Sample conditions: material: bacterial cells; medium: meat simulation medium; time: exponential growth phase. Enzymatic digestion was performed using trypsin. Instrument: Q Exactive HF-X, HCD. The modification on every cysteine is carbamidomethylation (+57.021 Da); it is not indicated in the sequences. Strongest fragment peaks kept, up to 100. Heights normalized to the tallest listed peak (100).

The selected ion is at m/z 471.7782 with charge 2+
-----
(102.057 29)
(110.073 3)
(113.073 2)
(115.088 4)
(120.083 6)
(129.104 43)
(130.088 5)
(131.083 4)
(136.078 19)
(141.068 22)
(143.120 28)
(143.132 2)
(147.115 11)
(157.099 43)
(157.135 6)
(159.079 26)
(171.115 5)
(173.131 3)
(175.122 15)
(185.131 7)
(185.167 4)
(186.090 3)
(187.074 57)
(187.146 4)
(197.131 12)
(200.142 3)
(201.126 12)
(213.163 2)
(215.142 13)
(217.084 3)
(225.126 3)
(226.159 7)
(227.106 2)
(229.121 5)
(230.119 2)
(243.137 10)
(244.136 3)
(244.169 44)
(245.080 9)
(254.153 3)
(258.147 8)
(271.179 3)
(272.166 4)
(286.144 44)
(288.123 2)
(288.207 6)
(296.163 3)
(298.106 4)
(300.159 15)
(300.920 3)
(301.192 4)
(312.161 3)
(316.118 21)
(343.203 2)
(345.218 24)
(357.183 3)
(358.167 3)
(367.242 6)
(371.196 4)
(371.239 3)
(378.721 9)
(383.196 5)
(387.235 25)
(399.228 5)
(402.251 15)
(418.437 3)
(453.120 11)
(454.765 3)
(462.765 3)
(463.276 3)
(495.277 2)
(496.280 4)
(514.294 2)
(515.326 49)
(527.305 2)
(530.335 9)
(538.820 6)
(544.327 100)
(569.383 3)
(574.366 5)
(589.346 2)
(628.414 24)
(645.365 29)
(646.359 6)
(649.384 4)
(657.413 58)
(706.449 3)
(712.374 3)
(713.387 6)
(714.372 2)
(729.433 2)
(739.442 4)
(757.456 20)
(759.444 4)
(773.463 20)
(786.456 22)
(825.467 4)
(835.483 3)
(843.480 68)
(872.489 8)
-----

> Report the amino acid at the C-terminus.
Arginine (R).

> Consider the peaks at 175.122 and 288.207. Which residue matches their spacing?
The two peaks differ by 113.085; this matches leucine or isoleucine (L/I), residue mass 113.084.

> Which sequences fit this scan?
VGELAANIR [99%]

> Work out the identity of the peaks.
y1 (175.122); y2 (288.207); y3 (402.251); y5 (544.327); y6 (657.413); y7 (786.456); y8 (843.480); b2 (157.099); b3 (286.144); b4 (399.228); y2-17 (271.179); y5-17 (527.305); y8-18 (825.467); a2 (129.104); a3 (258.147); int GEL (300.159); int GELA (371.196); imm. E (102.057)
Looks chimeric with: ADELGITPK/2 at m/z 472.27, with y1 (147.115); b2 (187.074); y2 (244.169); b3 (316.118); y3 (345.218); y5 (515.326); y6 (628.414); y7 (757.456); y8 (872.489)